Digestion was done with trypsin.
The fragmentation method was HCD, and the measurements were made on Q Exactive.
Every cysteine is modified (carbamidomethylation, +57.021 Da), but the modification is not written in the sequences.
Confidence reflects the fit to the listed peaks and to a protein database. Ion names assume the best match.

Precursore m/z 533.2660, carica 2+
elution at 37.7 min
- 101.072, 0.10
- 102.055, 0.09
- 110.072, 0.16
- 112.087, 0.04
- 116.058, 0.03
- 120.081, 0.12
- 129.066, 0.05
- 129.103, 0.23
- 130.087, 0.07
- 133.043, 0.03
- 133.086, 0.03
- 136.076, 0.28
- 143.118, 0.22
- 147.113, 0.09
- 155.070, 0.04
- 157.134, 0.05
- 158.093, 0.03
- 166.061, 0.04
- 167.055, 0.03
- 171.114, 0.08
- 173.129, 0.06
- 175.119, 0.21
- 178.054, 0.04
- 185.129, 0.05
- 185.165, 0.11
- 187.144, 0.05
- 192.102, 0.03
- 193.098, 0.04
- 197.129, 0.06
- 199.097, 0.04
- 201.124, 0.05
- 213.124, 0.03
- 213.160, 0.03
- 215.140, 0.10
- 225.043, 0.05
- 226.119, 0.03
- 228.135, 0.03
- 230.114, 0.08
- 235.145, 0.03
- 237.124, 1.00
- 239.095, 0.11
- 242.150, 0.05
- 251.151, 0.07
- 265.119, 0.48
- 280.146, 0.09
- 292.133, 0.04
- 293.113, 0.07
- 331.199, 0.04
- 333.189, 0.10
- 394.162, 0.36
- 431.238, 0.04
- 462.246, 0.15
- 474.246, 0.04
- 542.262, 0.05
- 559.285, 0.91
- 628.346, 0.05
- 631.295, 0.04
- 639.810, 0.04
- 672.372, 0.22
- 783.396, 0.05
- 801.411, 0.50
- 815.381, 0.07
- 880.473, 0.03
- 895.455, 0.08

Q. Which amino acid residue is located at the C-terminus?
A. Arginine (R)

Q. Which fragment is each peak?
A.
y1 +R	175.119
y3 +AS	333.189
y5 +PE	559.285
y5++	280.146
y6 +I	672.372
y7 +E	801.411
b2 +TY	265.119
b3 +E	394.162
y1-NH3	158.093
y5-NH3	542.262
y7-H2O	783.396
a2	237.124
int(YE)	293.113
Imm-E	102.055
Imm-R-NH3	112.087
Imm-Y	136.076

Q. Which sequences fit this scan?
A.
  TYEIPEASR - 0.99

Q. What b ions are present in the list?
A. b2 and b3.

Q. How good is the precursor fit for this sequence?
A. From the calculated m/z, 533.2642, an error of +3.4 ppm follows.

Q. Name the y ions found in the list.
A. y1, y3, y5, y6 and y7.